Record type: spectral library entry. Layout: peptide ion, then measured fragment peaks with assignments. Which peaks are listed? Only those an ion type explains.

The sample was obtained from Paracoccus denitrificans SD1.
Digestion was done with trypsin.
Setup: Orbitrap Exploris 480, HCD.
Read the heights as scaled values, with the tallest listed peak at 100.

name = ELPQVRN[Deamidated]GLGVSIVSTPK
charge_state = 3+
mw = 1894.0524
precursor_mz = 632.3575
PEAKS
147.113 = 5 (y1)
173.128 = 11 (internal SI-28)
201.123 = 8 (internal SI)
215.139 = 76 (a2)
225.123 = 7 (b2-18)
226.119 = 10 (internal PQ)
226.154 = 6 (y2-18)
243.134 = 13 (b2)
244.165 = 34 (y2)
345.214 = 7 (y3)
432.246 = 12 (y4)
481.289 = 3 (internal PQVR)
531.314 = 28 (y5)
551.649 = 36 (y16(3+))
596.316 = 14 (internal PQVRN[Deamidated])
644.397 = 11 (y6)
664.878 = 7 (y13(2+))
714.415 = 12 (y14(2+))
731.429 = 46 (y7)
778.446 = 14 (y15(2+))
817.958 = 4 (y16-18(2+))
818.465 = 5 (y16-18(2+) iso1)
826.970 = 100 (y16(2+))
830.500 = 5 (y8)
877.450 = 8 (b8-18)
887.517 = 13 (y9)
990.536 = 5 (b9-18)
1047.561 = 12 (b10-18)
1057.622 = 11 (y11)
Assignment confidence: high

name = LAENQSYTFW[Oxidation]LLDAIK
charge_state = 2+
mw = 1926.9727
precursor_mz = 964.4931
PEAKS
136.075 = 9 (Y immonium)
147.113 = 11 (y1)
157.134 = 16 (a2)
185.128 = 29 (b2)
201.087 = 7 (internal AE)
216.098 = 6 (internal QS)
226.082 = 13 (internal EN-18)
229.118 = 3 (internal LD)
243.109 = 12 (internal NQ)
244.092 = 10 (internal EN)
260.196 = 6 (y2)
314.171 = 12 (b3)
315.129 = 6 (internal AEN)
330.141 = 3 (internal NQS)
331.233 = 13 (y3)
354.140 = 6 (internal ENQ-18)
372.150 = 3 (internal ENQ)
428.212 = 10 (b4)
446.260 = 22 (y4)
539.244 = 8 (b5-17)
556.272 = 6 (b5)
559.347 = 17 (y5)
626.279 = 4 (b6-17)
672.428 = 14 (y6)
856.493 = 100 (y7-18)
874.508 = 10 (y7)
1003.563 = 6 (y8-18)
1122.620 = 28 (y9)
1285.683 = 23 (y10)
1354.704 = 5 (y11-18)
1372.715 = 34 (y11)
1483.747 = 6 (y12-17)
1500.760 = 4 (y12)
1614.813 = 2 (y13)
1615.816 = 3 (y13 iso1)
Assignment confidence: fairly high

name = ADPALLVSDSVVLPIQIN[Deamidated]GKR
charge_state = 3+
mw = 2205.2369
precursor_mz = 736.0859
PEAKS
159.076 = 3 (a2)
169.097 = 18 (internal PA)
175.119 = 6 (y1)
183.149 = 4 (internal LP-28)
185.165 = 3 (internal LV-28)
187.071 = 5 (b2)
187.107 = 3 (internal VS)
211.144 = 3 (internal LP)
213.160 = 3 (internal LV)
282.181 = 17 (internal PAL)
284.123 = 12 (b3)
286.139 = 4 (internal IN[Deamidated]G)
339.203 = 5 (internal PIQ)
355.161 = 12 (b4)
360.235 = 16 (y3)
389.166 = 6 (internal VSDS)
395.266 = 8 (internal PALL)
463.774 = 21 (y8(2+))
468.244 = 17 (b5)
475.262 = 15 (y4)
494.334 = 7 (internal PALLV)
520.316 = 8 (y9(2+))
581.327 = 12 (b6)
588.351 = 8 (y5)
674.064 = 4 (y19(3+))
680.400 = 6 (b7)
716.405 = 11 (y6)
763.927 = 7 (y14(2+))
813.466 = 9 (y15(2+))
829.490 = 5 (y7)
870.010 = 7 (y16(2+))
870.510 = 9 (y16(2+) iso1)
926.542 = 100 (y8)
1039.627 = 26 (y9)
1138.693 = 21 (y10)
1526.859 = 4 (y14)
Assignment confidence: high

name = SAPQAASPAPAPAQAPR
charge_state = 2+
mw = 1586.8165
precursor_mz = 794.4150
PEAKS
198.123 = 4 (internal PQ-28)
226.118 = 35 (internal PQ)
255.145 = 1 (y2-17)
256.129 = 2 (b3)
271.140 = 1 (internal QAA)
272.171 = 5 (y2)
297.155 = 26 (internal APQ)
343.208 = 3 (y3)
366.177 = 5 (b4-18)
368.193 = 19 (internal APQA)
384.187 = 4 (b4)
404.226 = 2 (y8(2+))
427.231 = 3 (a5)
437.214 = 16 (b5-18)
438.201 = 5 (b5-17)
455.224 = 21 (b5)
488.272 = 1 (y10(2+))
508.252 = 10 (b6-18)
526.260 = 6 (b6)
585.295 = 1 (a7)
595.284 = 6 (b7-18)
613.293 = 6 (b7)
639.357 = 11 (y6)
706.376 = 5 (y15-18(2+))
706.873 = 7 (y15-17(2+))
715.381 = 25 (y15(2+))
781.380 = 2 (b9)
807.446 = 26 (y8)
878.484 = 6 (y9)
958.502 = 1 (y10-17)
975.536 = 100 (y10)
1062.568 = 46 (y11)
1133.605 = 24 (y12)
1204.643 = 17 (y13)
1332.703 = 3 (y14)
Assignment confidence: high

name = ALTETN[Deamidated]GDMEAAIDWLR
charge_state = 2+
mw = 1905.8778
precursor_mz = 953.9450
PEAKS
157.133 = 47 (a2)
159.091 = 5 (W immonium)
175.119 = 23 (y1)
185.128 = 52 (b2)
197.128 = 5 (internal LT-18)
203.102 = 20 (internal TE-28)
213.087 = 18 (internal TE-18)
215.139 = 6 (internal LT)
231.097 = 39 (internal TE)
268.165 = 31 (b3-18)
286.176 = 31 (b3)
288.082 = 6 (internal N[Deamidated]GD)
288.202 = 15 (y2)
314.135 = 15 (internal TET-18)
332.146 = 21 (internal TET)
387.224 = 4 (a4)
389.129 = 11 (internal TN[Deamidated]GD)
397.208 = 26 (b4-18)
415.217 = 9 (b4)
474.282 = 48 (y3)
498.256 = 14 (b5-18)
516.265 = 9 (b5)
589.309 = 48 (y4)
702.393 = 32 (y5)
737.834 = 5 (y13-18(2+))
746.840 = 25 (y13(2+))
773.429 = 43 (y6)
844.470 = 60 (y7)
852.882 = 11 (y15-18(2+))
853.382 = 15 (y15-18(2+) iso1)
973.510 = 40 (y8)
1104.550 = 49 (y9)
1219.578 = 28 (y10)
1276.600 = 36 (y11)
1373.625 = 6 (y12-18)
1374.607 = 9 (y12-17)
1391.627 = 100 (y12)
1474.661 = 8 (y13-18)
1492.674 = 76 (y13)
1603.709 = 6 (y14-18)
1621.717 = 18 (y14)
1722.766 = 14 (y15)
Assignment confidence: high